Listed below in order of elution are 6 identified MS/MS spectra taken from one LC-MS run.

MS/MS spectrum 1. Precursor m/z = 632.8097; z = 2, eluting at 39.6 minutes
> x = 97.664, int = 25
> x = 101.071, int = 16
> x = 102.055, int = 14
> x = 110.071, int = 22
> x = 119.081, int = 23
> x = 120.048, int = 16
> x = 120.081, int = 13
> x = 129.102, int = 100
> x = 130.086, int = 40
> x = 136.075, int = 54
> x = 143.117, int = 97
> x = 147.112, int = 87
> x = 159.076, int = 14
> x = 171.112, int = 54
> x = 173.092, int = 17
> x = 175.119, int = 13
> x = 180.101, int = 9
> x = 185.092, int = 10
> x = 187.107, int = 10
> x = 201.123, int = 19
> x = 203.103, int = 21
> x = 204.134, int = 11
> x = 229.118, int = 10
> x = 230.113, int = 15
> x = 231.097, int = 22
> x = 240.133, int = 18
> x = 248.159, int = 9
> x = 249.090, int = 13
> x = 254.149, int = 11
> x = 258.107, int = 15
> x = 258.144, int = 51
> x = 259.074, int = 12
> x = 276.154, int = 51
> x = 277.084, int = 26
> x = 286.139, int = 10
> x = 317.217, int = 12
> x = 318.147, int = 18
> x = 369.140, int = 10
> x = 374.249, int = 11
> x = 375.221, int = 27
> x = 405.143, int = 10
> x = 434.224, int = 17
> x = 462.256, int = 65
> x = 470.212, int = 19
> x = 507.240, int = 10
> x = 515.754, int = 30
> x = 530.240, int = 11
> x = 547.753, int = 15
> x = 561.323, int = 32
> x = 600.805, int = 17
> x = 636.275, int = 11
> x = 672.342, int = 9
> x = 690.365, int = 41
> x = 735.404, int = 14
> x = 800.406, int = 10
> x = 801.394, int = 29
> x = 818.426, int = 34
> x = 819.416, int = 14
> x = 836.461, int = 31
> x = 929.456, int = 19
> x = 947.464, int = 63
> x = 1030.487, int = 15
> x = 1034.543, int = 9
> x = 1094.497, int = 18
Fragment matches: 147.112 is y1 +K | 276.154 is y2 +E | 375.221 is y3 +V | 462.256 is y4 +S | 561.323 is y5 +V | 690.365 is y6 +Q[+0.9840] | 818.426 is y7 +Q | 947.464 is y8 +E | 1094.497 is y9 +M[+15.9949] | 547.753 is y9^2 | 171.112 is b2 +GL | 318.147 is b3 +M[+15.9949] | 129.102 is y1-H2O | 130.086 is y1-NH3 | 258.144 is y2-H2O | 800.406 is y7-H2O | 801.394 is y7-NH3 | 929.456 is y8-H2O | 515.754 is y9-CH4SO^2 | 254.149 is b3-CH4SO | 143.117 is a2 | 600.805 is precursor-CH4SO^2 | 187.107 is internal-VS | 201.123 is internal-Q[+0.9840]V-CO | 229.118 is internal-Q[+0.9840]V | 230.113 is internal-EQ-CO | 249.090 is internal-M[+15.9949]E-CO | 258.107 is internal-EQ | 259.074 is internal-M[+15.9949]E-H2O | 277.084 is internal-M[+15.9949]E | 405.143 is internal-M[+15.9949]EQ | 101.071 is imm Q | 102.055 is imm E
First choice: GLM[+15.9949]EQQ[+0.9840]VSVEK (prob. 98%)
Measured neutral mass: 1263.605 Da

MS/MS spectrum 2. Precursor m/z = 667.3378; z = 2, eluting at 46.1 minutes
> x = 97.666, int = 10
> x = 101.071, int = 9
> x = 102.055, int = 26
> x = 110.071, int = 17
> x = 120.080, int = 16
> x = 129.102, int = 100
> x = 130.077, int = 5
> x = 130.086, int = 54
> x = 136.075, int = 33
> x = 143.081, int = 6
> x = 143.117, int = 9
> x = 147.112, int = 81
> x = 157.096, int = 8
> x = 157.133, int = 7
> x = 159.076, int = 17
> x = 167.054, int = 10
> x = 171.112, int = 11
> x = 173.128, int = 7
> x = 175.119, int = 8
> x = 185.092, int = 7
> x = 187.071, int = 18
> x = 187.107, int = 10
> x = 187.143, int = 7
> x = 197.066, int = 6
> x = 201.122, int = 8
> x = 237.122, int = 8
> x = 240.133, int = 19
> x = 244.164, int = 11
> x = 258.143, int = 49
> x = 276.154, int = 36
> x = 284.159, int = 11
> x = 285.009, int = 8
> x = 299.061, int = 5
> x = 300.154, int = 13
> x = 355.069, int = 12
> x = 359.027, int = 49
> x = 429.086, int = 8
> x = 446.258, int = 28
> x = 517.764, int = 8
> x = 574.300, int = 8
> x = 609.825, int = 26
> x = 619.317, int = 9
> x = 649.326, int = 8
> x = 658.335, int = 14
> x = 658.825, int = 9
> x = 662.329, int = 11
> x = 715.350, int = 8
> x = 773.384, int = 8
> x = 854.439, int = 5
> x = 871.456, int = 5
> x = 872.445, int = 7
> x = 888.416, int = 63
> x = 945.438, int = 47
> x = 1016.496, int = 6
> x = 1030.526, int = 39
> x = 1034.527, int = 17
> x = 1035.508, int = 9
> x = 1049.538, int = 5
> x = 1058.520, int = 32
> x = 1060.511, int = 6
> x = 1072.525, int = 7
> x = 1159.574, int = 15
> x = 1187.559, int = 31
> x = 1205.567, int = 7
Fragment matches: 147.112 is y1 +K | 276.154 is y2 +E | 446.258 is y4 +GI | 658.335 is y6 +PN[+0.9840] | 715.350 is y7 +G | 871.456 is y8 +R | 1034.527 is y9 +Y | 517.764 is y9^2 | 574.300 is y10^2 +I | 609.825 is y11^2 +A | 187.071 is b2 +DA | 300.154 is b3 +I | 619.317 is b5 +YR | 773.384 is b7 +GP | 888.416 is b8 +N[+0.9840] | 945.438 is b9 +G | 1058.520 is b10 +I | 1187.559 is b11 +E | 129.102 is y1-H2O | 130.086 is y1-NH3 | 258.143 is y2-H2O | 854.439 is y8-NH3 | 1016.496 is y9-H2O | 159.076 is a2 | 1030.526 is a10 | 1159.574 is a11 | 658.825 is precursor-NH3^2 | 143.117 is internal-GI-CO | 171.112 is internal-GI | 102.055 is imm E | 136.075 is imm Y
First choice: DAIYRGPN[+0.9840]GIEK (prob. 99%)
Measured neutral mass: 1332.661 Da

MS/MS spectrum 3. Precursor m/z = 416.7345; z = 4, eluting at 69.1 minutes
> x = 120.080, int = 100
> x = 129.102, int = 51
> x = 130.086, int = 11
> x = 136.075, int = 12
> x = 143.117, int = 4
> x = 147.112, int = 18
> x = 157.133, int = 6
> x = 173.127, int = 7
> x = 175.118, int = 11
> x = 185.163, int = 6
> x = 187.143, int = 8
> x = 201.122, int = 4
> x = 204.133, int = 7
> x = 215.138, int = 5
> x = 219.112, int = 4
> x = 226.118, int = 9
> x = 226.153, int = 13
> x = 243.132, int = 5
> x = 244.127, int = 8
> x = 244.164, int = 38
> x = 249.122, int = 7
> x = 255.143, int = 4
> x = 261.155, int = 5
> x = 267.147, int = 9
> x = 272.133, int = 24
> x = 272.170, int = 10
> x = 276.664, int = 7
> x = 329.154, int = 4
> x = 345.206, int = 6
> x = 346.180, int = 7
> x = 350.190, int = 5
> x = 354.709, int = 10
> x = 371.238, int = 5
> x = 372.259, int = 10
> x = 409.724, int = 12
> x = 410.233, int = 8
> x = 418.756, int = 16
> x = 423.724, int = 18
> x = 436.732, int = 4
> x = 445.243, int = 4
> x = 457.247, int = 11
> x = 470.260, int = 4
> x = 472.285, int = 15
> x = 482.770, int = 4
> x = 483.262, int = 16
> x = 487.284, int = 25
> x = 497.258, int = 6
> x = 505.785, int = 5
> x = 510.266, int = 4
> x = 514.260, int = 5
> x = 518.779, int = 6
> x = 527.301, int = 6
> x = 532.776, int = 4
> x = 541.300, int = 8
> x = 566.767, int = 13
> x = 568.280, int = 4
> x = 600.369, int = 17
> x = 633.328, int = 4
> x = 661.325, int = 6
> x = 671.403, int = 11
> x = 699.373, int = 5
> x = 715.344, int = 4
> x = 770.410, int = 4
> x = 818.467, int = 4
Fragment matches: 147.112 is y1 +K | 244.164 is y2 +P | 372.259 is y3 +K | 487.284 is y4 +D | 600.369 is y5 +L | 671.403 is y6 +A | 818.467 is y7 +F | 272.133 is b2 +RN[+0.9840] | 329.154 is b3 +G | 457.247 is b4 +K | 699.373 is b6 +IE | 350.190 is b6^2 | 423.724 is b7^2 +F | 497.258 is b8^2 +F | 532.776 is b9^2 +A | 129.102 is y1-H2O | 130.086 is y1-NH3 | 226.153 is y2-H2O | 470.260 is y4-NH3 | 276.664 is b5-H2O^2 | 215.138 is internal-IE-CO | 219.112 is internal-FA | 243.132 is internal-IE | 244.127 is internal-DK | 120.080 is imm F
First choice: RN[+0.9840]GKIEFFALDKPK (prob. 99%)
Measured neutral mass: 1662.909 Da

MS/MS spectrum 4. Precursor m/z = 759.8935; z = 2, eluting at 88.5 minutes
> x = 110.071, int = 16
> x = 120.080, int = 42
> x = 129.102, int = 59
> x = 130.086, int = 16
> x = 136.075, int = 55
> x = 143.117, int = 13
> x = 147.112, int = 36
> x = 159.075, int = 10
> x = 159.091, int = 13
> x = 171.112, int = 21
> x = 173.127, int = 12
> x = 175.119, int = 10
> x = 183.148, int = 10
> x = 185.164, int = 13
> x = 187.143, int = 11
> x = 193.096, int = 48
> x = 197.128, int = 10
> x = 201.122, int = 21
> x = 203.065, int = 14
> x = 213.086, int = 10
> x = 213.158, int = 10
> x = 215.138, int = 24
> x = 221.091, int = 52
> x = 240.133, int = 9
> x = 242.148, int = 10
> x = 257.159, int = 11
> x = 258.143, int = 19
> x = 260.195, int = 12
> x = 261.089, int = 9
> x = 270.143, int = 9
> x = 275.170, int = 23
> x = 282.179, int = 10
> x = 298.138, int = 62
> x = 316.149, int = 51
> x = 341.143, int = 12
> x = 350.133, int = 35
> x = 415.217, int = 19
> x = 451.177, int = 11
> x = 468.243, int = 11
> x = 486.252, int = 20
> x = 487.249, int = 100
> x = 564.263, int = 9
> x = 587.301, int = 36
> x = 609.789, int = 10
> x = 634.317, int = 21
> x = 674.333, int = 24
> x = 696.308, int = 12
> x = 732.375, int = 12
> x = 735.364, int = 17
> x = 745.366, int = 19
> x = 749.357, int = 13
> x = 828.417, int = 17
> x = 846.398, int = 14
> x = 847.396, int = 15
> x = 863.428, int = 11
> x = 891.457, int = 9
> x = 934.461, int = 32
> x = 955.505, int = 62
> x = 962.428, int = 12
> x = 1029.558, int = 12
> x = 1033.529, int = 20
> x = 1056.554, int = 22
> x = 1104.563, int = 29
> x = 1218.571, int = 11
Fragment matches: 147.112 is y1 +K | 275.170 is y2 +Q | 487.249 is y4 +PN[+0.9840] | 634.317 is y5 +F | 735.364 is y6 +T | 863.428 is y7 +Q | 934.461 is y8 +A | 1033.529 is y9 +V | 1104.563 is y10 +A | 203.065 is b2 +DS | 316.149 is b3 +L | 415.217 is b4 +V | 486.252 is b5 +A | 129.102 is y1-H2O | 130.086 is y1-NH3 | 257.159 is y2-H2O | 258.143 is y2-NH3 | 846.398 is y7-NH3 | 298.138 is b3-H2O | 468.243 is b5-H2O | 242.148 is internal-AVA | 341.143 is internal-PN[+0.9840]Q | 120.080 is imm F | 847.396 is y7-NH3 isotope
First choice: DSLVAVAQTFPN[+0.9840]QK (prob. 98%)
Measured neutral mass: 1517.772 Da

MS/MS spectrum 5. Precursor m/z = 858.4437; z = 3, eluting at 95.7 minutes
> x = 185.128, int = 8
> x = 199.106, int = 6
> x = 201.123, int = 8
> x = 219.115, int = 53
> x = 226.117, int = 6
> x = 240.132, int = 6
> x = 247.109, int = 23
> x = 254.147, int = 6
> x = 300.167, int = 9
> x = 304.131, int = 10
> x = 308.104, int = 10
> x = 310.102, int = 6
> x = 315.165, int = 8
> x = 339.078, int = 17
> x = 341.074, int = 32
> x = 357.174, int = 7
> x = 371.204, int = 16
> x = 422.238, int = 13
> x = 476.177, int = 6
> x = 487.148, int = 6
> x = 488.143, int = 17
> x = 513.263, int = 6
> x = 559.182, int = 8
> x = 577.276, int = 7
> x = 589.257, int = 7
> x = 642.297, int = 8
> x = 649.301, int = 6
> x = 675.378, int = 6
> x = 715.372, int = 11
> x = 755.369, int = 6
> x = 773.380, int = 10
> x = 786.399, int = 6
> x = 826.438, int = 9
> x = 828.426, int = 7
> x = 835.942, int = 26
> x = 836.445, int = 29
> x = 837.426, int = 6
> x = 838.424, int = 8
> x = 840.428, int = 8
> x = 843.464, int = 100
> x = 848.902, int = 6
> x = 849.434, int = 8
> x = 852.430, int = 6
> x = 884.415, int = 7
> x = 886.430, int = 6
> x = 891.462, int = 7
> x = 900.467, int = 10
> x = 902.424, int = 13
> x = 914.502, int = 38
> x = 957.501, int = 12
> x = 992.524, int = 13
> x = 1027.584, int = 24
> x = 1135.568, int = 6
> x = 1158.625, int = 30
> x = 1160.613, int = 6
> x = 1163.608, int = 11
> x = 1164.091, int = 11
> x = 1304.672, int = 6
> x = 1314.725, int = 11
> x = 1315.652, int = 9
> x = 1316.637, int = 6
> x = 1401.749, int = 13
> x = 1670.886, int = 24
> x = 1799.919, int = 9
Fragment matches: 675.378 is y6 | 843.464 is y8 +PA | 422.238 is y8^2 | 914.502 is y9 +A | 1027.584 is y10 +L | 1158.625 is y11 +M | 1314.725 is y13 +GV | 1401.749 is y14 +S | 1670.886 is y17 +PTA | 835.942 is y17^2 | 1799.919 is y18 +E | 900.467 is y18^2 | 992.524 is y20^2 +AI | 1163.608 is y24^2 | 247.109 is b2 +M[+15.9949]V | 304.131 is b3 +G | 476.177 is b5 +DG | 589.257 is b6 +I | 773.380 is b8 +AI | 902.424 is b9 +E | 826.438 is y8-NH3 | 891.462 is y18-H2O^2 | 240.132 is b3-CH4SO | 642.297 is b7-H2O | 755.369 is b8-H2O | 838.424 is b9-CH4SO | 884.415 is b9-H2O | 219.115 is a2 | 852.430 is precursor-NH3^3 | 185.128 is internal-IA | 199.106 is internal-PT | 315.165 is internal-ASGV | 357.174 is internal-DGIA | 513.263 is internal-PTASGV | 836.445 is y17^2 isotope
First choice: M[+15.9949]VGDGIAIEPTASGVMLAPASGRVEK selected as M+1 (prob. 99%)
Measured neutral mass: 2572.309 Da (M+1 peak)

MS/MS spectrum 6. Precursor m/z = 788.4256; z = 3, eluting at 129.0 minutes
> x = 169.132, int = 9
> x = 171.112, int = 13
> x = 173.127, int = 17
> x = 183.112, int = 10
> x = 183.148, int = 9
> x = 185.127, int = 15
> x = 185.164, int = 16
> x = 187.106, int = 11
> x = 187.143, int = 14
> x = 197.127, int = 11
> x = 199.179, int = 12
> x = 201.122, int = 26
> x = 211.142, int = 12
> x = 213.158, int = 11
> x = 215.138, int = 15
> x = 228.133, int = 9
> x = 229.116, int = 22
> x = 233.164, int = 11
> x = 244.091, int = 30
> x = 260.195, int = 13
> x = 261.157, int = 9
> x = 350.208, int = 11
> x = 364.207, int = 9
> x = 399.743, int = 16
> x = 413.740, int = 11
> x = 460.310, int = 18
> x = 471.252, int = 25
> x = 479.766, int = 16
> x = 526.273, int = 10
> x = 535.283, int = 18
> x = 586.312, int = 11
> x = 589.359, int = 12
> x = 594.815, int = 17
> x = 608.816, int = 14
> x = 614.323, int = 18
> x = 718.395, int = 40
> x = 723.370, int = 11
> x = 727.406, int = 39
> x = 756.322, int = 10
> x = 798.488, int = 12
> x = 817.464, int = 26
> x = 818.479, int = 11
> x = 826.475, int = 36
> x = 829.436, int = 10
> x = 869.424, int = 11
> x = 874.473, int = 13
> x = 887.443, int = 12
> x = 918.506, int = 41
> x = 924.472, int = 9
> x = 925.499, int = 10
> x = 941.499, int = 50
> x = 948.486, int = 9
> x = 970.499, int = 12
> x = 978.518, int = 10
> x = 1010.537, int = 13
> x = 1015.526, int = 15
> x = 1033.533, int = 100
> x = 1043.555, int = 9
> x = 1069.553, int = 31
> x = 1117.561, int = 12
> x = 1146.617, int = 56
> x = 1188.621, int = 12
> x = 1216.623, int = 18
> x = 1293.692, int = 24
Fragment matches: 260.195 is y2 +LK | 187.143 is y3^2 +L | 460.310 is y4 +S | 718.395 is y6 +EE | 817.464 is y7 +V | 918.506 is y8 +T | 1033.533 is y9 +D | 1146.617 is y10 +L | 1293.692 is y11 +F | 614.323 is b5 | 727.406 is b6 +L | 364.207 is b6^2 | 826.475 is b7 +V | 413.740 is b7^2 | 941.499 is b8 +N[+0.9840] | 471.252 is b8^2 | 1069.553 is b9 +Q | 535.283 is b9^2 | 1216.623 is b10 +F | 608.816 is b10^2 | 887.443 is b15^2 | 1015.526 is y9-H2O | 924.472 is b8-NH3 | 526.273 is b9-H2O^2 | 173.127 is internal-TV-CO | 183.112 is internal-TV-H2O | 185.164 is internal-LV-CO | 201.122 is internal-TV | 213.158 is internal-LV | 229.116 is internal-LD | 233.164 is internal-FL-CO | 244.091 is internal-N[+0.9840]Q | 261.157 is internal-FL
First choice: KRAEELVN[+0.9840]QFLDTVEESLLK selected as M+1 (prob. 90%)
Measured neutral mass: 2362.255 Da (M+1 peak)

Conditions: The protease used was trypsin. Setup: Q Exactive Plus, HCD.